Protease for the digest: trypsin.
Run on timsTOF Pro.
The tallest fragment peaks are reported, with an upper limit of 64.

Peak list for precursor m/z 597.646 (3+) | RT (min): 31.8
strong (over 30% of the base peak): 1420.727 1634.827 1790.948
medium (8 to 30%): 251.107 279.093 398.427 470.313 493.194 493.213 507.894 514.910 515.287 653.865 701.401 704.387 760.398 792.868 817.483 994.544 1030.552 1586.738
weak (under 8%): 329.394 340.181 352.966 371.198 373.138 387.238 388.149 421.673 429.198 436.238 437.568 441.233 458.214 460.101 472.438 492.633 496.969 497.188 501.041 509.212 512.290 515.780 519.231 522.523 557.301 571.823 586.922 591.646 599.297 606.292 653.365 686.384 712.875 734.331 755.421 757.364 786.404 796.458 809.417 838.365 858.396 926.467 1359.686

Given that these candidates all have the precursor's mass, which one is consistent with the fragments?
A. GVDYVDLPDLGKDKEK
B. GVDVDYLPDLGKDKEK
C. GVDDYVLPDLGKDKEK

B: GVDVDYLPDLGKDKEK. In terms of matched b and y ions, the counts are 6 for A, 9 for B and 6 for C.

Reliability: confident
Ion assignments: b4 = 371.198; VDVD internal = 429.198; DVDY internal = 493.194; y9²⁺ = 515.287; y10²⁺ = 571.823; precursor-H2O³⁺ = 591.646; y11²⁺ = 653.365; y11²⁺ isotope = 653.865; y6-H2O = 686.384; y6 = 704.387; y13²⁺ = 760.398; y14-NH3²⁺ = 809.417; y7 = 817.483; y12 = 1420.727; y14 = 1634.827